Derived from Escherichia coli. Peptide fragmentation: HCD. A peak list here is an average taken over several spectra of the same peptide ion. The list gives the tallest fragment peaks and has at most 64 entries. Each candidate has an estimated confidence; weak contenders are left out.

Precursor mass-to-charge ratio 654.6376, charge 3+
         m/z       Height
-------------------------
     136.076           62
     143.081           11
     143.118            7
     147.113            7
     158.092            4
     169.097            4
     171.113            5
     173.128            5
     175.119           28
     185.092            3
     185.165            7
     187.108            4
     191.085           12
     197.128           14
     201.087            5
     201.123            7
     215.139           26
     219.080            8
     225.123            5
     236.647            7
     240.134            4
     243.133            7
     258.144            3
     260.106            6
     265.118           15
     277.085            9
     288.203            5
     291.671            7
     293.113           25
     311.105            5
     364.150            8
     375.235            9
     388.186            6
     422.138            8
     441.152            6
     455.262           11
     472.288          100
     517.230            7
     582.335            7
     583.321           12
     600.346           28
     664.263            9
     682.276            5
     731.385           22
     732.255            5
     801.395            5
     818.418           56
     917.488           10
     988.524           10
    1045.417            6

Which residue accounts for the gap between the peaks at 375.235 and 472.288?
The two peaks differ by 97.053; this matches proline (P), residue mass 97.053.

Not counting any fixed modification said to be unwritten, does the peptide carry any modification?
Yes, report oxidation on M5.

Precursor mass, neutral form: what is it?
Taking the proton mass 1.00728 off the m/z and then multiplying by 3 gives 1960.891 Da.

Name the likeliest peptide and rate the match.
EIYEM[+15.9949]YEAVSMQPSLR
Confidence: high

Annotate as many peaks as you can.
136.076 -> imm(Y); 143.118 -> int(AV-CO); 158.092 -> y1-NH3; 169.097 -> int(VS-H2O); 171.113 -> int(AV); 173.128 -> int(SL-CO); 175.119 -> y1; 185.092 -> int(PS); 187.108 -> int(VS); 191.085 -> int(SM-CO); 201.087 -> int(EA); 201.123 -> int(SL); 215.139 -> a2; 219.080 -> int(SM); 225.123 -> b2-H2O; 236.647 -> y4^2; 240.134 -> int(AVS-H2O); 243.133 -> b2; 258.144 -> int(AVS); 260.106 -> int(MQ); 265.118 -> int(YE-CO); 277.085 -> int(EM[+15.9949]); 288.203 -> y2; 291.671 -> y5-H2O^2; 293.113 -> int(YE); 311.105 -> int(M[+15.9949]Y); 364.150 -> int(YEA); 375.235 -> y3; 388.186 -> b3-H2O; 455.262 -> y4-NH3; 472.288 -> y4; 517.230 -> b4-H2O; 582.335 -> y5-H2O; 583.321 -> y5-NH3; 600.346 -> y5; 664.263 -> b5-H2O; 682.276 -> b5; 731.385 -> y6; 801.395 -> y7-NH3; 818.418 -> y7; 917.488 -> y8; 988.524 -> y9; 1045.417 -> b8

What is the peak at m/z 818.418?
The ion y7 accounts for m/z 818.418: the last 7 residues (SMQPSLR), charge 1+.

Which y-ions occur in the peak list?
y1, y2, y3, y4, y5, y6, y7, y8 and y9.

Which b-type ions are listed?
b2, b5 and b8.